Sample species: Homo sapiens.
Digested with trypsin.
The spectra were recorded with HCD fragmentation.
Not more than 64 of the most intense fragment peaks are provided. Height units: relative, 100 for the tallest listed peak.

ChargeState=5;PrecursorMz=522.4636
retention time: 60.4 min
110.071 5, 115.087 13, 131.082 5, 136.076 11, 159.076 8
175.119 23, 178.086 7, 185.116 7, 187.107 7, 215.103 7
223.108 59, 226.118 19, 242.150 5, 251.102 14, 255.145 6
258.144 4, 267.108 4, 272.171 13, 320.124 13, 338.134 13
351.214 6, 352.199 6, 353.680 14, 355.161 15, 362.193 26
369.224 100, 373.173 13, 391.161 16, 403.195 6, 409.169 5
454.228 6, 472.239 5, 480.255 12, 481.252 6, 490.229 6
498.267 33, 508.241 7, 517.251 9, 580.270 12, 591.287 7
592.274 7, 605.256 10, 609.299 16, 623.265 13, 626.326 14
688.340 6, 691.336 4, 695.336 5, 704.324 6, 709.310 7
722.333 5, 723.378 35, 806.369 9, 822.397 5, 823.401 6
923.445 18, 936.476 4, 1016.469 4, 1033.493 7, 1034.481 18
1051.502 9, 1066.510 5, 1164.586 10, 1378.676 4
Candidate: SYSAVDVLQTLEHVDLDPQEPPR
How sure: 0.99
PTMs: none
Chemical formula: C114H178N30O40
Theoretical neutral mass: 2607.2817 Da
Error: -0.0 ppm
Protein match: Malonyl-CoA-acyl carrier protein transacylase, mitochondrial (MCAT, Q8IVS2)
Residues: 368-390
Measured neutral mass: 2607.282 Da
Fragment annotation:
y3 369.22
a2 223.11
y6 723.38
y4 498.27
y6²⁺ 362.19
y1 175.12
int. PQ 226.12
y5-NH3 609.30
b4-H2O 391.16
int. PQE 355.16
b2 251.10
y5 626.33
y6-NH3²⁺ 353.68
b6 623.27
y2 272.17
b3-H2O 320.12
int. SAVD 373.17
b3 338.13
y4-H2O 480.26
immonium Y 136.08
b6-H2O 605.26
int. SA 159.08
int. VD 215.10
int. VD-CO 187.11
b5 508.24
y3²⁺ 185.12
y3-H2O 351.21
b7-H2O 704.32
int. LDPQ 454.23
y3-NH3 352.20
b5-H2O 490.23
y2-NH3 255.15
int. QTLE 472.24
b7 722.33
int. SA-CO 131.08
immonium H 110.07
b4 409.17
y9 1066.51
int. LQ 242.15
int. EH 267.11
int. SAV 258.14